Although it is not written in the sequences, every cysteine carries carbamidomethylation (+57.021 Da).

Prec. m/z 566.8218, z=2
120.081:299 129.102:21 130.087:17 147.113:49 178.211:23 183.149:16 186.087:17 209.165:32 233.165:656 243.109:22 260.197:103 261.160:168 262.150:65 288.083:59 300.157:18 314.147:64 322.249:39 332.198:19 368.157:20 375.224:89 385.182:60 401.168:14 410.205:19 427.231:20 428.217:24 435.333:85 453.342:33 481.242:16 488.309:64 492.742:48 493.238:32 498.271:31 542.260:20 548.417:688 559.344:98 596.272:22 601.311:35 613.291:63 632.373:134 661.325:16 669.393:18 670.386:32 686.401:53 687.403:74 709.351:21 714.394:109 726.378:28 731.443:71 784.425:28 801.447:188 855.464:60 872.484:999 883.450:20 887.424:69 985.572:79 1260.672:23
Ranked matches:
#1 FIANQALDLK, probability 99%
Formula: C52H85N13O15
Intensity explained: 63%
Bonds covered: 9 of 9
Organism: Trichoplusia ni
Neutral mass: 1131.629 Da
Order not fixed by the main ion series: none
Matched peaks: 147.113: y1, 260.197: y2, 375.224: y3, 488.309: y4, 559.344: y5, 687.403: y6, 801.447: y7, 872.484: y8, 985.572: y9, 261.160: b2, 332.198: b3, 129.102: y1-H2O, 130.087: y1-NH3, 669.393: y6-H2O, 784.425: y7-NH3, 855.464: y8-NH3, 233.165: a2, 186.087: AN internal, 243.109: NQ internal, 300.157: ALD internal, 314.147: ANQ internal, 385.182: ANQA internal, 427.231: IANQ internal, 428.217: QALD internal, 120.081: imm F

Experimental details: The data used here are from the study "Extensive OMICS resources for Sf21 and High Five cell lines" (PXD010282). Organisms in this study: Spodoptera frugiperda and Trichoplusia ni. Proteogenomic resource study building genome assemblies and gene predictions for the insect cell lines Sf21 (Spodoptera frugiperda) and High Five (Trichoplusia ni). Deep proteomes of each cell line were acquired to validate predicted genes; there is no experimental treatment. The sample: strain: High Five; material: cells; extract: tryptic peptides, high pH reversed-phase prefractionated; method: MaxQuant Andromeda peak list, HCD FTMS. The protein sample was treated with trypsin for digestion. Multiply charged fragments may be listed at their singly charged m/z, since the data were charge-deconvoluted.